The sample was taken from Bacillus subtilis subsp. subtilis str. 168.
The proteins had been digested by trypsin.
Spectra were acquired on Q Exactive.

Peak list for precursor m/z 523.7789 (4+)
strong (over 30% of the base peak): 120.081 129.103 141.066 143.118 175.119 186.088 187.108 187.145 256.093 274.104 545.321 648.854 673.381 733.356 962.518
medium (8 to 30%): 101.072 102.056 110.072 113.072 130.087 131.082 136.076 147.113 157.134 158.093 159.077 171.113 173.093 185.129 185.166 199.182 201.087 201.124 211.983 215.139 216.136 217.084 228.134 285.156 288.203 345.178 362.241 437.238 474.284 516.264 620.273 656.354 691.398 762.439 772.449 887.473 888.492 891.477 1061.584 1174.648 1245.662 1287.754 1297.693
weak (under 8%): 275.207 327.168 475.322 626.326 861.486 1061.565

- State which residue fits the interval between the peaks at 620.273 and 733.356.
  Gap of 113.083 observed, consistent with residue mass 113.084 for leucine or isoleucine (L/I).

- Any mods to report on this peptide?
  Yes, the peptide bears oxidation on M1.

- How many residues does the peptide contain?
  Residues: 19.

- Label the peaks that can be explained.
  102.056 E immonium; 129.103 y1-H2O; 130.087 y1-NH3; 147.113 y1; 275.207 y2; 285.156 internal-NAV; 362.241 y3; 437.238 y8-H2O^2; 475.322 y4; 516.264 b9^2; 620.273 b5; 673.381 y6-H2O; 691.398 y6; 733.356 b6; 762.439 y7; 891.477 y8; 962.518 y9; 1061.584 y10

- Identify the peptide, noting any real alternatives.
  1. M(+15.99)NKTELINAVAEASELSKK (0.99)

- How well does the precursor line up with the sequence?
  Error in ppm: -0.8 (calculated m/z 523.7793).

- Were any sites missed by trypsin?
  Missed cleavages: 2; C-terminal to K3 and K18.

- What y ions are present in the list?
  y1, y2, y3, y4, y6, y7, y8, y9 and y10.

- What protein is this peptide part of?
  DNA-binding protein HU 1 (hbs, P08821), residues 1 to 19.